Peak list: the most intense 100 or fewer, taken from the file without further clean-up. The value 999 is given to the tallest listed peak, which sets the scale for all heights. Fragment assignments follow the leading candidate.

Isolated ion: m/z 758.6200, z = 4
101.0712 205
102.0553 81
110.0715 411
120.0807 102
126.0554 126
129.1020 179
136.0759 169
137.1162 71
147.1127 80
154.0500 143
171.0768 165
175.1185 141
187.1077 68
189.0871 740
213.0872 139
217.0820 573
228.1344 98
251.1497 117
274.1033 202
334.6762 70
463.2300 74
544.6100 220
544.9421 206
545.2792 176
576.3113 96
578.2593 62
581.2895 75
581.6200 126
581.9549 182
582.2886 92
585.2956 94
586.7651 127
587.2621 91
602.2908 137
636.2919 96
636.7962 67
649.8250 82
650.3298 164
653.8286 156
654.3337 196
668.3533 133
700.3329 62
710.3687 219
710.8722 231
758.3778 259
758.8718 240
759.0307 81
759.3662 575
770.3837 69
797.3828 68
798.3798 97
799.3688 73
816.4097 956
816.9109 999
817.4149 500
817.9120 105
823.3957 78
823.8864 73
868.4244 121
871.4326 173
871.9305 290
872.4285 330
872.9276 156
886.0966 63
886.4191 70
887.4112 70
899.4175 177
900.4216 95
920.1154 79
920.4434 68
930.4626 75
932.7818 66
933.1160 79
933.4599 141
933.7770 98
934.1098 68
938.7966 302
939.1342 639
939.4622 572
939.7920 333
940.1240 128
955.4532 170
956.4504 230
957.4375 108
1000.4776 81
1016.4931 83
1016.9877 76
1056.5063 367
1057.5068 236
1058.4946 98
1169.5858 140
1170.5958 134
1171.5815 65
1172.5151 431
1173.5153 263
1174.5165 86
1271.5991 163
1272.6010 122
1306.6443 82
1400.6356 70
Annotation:
  175.12 y1+ +R
  668.35 y5+
  334.68 y5++
  797.38 y6+ +E
  868.42 y7+ +A
  955.45 y8+ +S
  1056.51 y9+ +T
  1169.59 y10+ +L
  585.30 y10++
  1306.64 y11+ +H
  653.83 y11++
  710.37 y12++ +I
  816.41 y14++ +PD
  544.61 y14+++
  930.46 y16++ +VQ[Deamidated]
  1016.49 y18++ +GD
  886.42 y24+++
  920.12 y25+++ +T
  939.13 y26+++ +G
  217.08 b2+ +SE
  274.10 b3+ +G
  602.29 b6+ +TAR
  770.38 b8+ +PA
  899.42 b9+ +E
  1000.48 b10+ +T
  1172.52 b12+ +GD
  586.77 b12++
  1271.60 b13+ +V
  636.29 b13++
  1400.64 b14+ +Q[Deamidated]
  650.33 y5-H2O+
  871.93 y15-H2O++
  1058.49 y19-NH3++
  578.26 b12-NH3++
  189.09 a2+
  871.43 a9+
  213.09 int PD
  228.13 int NL
  251.15 int IH
  463.23 int PDIH
  576.31 int PDIHL
  102.06 Imm-E
  110.07 Imm-H
  544.94 y14+++ isotope
  545.28 y14+++ 2nd isotope
  587.26 b12++ isotope
  636.80 b13++ isotope
  654.33 y11++ isotope
  710.87 y12++ isotope
  816.91 y14++ isotope
  817.41 y14++ 2nd isotope
  817.91 y14++ 3rd isotope
  872.43 y15-H2O++ isotope
  872.93 y15-H2O++ 2nd isotope
  900.42 b9+ isotope
  920.44 y25+++ isotope
  939.46 y26+++ isotope
  939.79 y26+++ 2nd isotope
  940.12 y26+++ 3rd isotope
  1016.99 y18++ isotope
  1057.51 y9+ isotope
  1170.60 y10+ isotope
  1173.52 b12+ isotope
  1174.52 b12+ 2nd isotope
  1272.60 b13+ isotope
Best match: SEGTARPAETGDVQ[Deamidated]PDIHLTSAEHENLR, probability 0.50 / SEGTARPAETGDVQPDIHLTSAEHENLR selected as M+1, probability 0.45
The 1 Da shift has two readings: isotope or deamidation.
From protein: PH and SEC7 domain-containing protein 4 (PSD4, Q8NDX1) | Protein positions: 520-547 | Protein's organism: Homo sapiens | Precursor neutral mass: 3030.451 Da

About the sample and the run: Species sampled: Homo sapiens. Conditions of this sample: material: formalin-fixed paraffin-embedded tumor tissue; clinical group: diffuse large B-cell lymphoma; mixed: patient tumor and super-SILAC cell line standard; extract: tryptic peptides, strong anion exchange fractionation. Digestion of the proteins employed trypsin. Fragmentation = HCD.